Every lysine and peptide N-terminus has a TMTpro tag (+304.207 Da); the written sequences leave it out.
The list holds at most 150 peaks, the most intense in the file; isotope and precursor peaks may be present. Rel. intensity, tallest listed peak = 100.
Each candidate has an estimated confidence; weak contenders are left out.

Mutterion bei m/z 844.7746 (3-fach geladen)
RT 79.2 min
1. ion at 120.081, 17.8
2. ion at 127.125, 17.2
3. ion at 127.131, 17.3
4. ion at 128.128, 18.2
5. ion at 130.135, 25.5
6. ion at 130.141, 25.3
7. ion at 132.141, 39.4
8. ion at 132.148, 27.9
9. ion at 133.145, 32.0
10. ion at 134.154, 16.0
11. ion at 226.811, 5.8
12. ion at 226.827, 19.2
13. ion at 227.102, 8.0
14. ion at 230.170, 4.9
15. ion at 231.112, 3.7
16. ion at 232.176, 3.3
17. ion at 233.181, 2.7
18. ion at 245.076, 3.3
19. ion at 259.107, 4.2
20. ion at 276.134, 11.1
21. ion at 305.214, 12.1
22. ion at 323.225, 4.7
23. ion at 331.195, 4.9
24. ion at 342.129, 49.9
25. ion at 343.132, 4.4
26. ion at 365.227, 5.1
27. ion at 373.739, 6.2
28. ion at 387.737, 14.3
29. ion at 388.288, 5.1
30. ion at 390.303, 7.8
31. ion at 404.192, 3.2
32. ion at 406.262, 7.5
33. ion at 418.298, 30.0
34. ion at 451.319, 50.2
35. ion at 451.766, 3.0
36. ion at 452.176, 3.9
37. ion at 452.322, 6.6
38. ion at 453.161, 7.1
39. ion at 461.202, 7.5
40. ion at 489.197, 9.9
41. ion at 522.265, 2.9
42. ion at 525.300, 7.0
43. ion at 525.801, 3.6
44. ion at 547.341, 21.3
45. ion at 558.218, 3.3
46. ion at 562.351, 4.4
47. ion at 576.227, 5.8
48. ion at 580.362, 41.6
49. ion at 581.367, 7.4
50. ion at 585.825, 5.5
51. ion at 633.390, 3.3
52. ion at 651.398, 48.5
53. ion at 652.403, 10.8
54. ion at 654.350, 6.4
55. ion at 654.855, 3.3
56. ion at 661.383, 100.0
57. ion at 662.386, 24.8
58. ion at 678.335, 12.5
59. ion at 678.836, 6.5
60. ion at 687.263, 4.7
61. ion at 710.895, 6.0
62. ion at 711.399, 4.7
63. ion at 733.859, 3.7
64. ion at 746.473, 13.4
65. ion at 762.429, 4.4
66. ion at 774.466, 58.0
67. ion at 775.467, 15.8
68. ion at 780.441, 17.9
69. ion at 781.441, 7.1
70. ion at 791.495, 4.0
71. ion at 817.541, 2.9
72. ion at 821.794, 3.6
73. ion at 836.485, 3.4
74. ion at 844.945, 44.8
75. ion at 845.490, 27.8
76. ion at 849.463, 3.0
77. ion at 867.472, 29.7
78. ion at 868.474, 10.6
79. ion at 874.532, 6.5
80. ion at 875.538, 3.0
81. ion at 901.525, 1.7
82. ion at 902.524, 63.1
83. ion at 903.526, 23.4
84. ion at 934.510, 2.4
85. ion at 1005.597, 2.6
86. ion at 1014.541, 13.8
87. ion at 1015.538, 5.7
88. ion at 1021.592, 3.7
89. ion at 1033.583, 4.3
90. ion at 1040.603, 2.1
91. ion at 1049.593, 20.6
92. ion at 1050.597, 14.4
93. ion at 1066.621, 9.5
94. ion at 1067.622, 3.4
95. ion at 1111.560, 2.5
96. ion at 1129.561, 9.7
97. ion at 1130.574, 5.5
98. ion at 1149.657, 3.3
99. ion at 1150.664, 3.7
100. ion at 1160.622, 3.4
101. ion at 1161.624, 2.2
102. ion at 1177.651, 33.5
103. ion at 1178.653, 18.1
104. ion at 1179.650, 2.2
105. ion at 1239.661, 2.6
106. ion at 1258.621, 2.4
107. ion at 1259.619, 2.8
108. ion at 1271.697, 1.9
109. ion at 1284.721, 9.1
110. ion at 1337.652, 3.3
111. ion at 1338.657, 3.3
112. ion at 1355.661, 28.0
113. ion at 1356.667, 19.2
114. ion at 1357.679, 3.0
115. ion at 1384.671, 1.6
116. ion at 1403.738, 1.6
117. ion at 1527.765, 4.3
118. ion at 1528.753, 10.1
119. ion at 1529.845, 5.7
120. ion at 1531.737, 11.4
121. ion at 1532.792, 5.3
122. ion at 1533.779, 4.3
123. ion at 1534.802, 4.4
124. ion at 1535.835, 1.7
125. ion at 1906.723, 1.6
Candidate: IENIQFQPEDFSEAEK
Assignment confidence: very strong, 99%
PTMs: only the fixed ones; Matched intensity: 77%; Backbone bonds with an ion: 14 of 15; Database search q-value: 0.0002; Protein: Flagellar M-ring protein (fliF, Q6MHY0); Location: 414-429; Protein's organism: Bdellovibrio bacteriovorus; Observed mass: 2531.302 Da
Annotation: [(120.08, "Imm-F"), (127.13, "reporter ion"), (127.13, "reporter ion"), (128.13, "reporter ion"), (130.14, "reporter ion"), (130.14, "reporter ion"), (132.14, "reporter ion"), (132.15, "reporter ion"), (133.15, "reporter ion"), (134.15, "reporter ion"), (227.10, "internal PE"), (245.08, "internal ED"), (276.13, "internal QF"), (305.21, "whole tag"), (342.13, "internal PED"), (343.13, "internal PED isotope"), (390.30, "a1"), (404.19, "internal QFQ"), (418.30, "b1"), (451.32, "y1"), (452.32, "y1 isotope"), (489.20, "internal PEDF"), (547.34, "b2"), (562.35, "y2-H2O"), (576.23, "internal PEDFS"), (580.36, "y2"), (581.37, "y2 isotope"), (633.39, "a3"), (651.40, "y3"), (652.40, "y3 isotope"), (661.38, "b3"), (662.39, "b3 isotope"), (678.34, "y9++"), (678.84, "y9++ isotope"), (746.47, "a4"), (762.43, "y4-H2O"), (774.47, "b4"), (775.47, "b4 isotope"), (780.44, "y4"), (781.44, "y4 isotope"), (849.46, "y5-H2O"), (867.47, "y5"), (868.47, "y5 isotope"), (874.53, "a5"), (875.54, "a5 isotope"), (902.52, "b5"), (903.53, "b5 isotope"), (1014.54, "y6"), (1015.54, "y6 isotope"), (1021.59, "a6"), (1049.59, "b6"), (1050.60, "b6 isotope"), (1111.56, "y7-H2O"), (1129.56, "y7"), (1130.57, "y7 isotope"), (1149.66, "a7"), (1150.66, "a7 isotope"), (1160.62, "b7-NH3"), (1161.62, "b7-NH3 isotope"), (1177.65, "b7"), (1178.65, "b7 isotope"), (1179.65, "b7 2nd isotope"), (1337.65, "y9-H2O"), (1338.66, "y9-H2O isotope"), (1355.66, "y9"), (1356.67, "y9 isotope"), (1357.68, "y9 2nd isotope"), (1403.74, "b9")]

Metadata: The origin of the sample is Bdellovibrio bacteriovorus HD100. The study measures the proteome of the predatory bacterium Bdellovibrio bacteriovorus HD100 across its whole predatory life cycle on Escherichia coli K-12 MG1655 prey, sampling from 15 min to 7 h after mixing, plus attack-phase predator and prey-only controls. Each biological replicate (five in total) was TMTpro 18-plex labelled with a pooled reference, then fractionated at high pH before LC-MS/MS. Protease used: trypsin. The mass spectrometer was Orbitrap Fusion Lumos.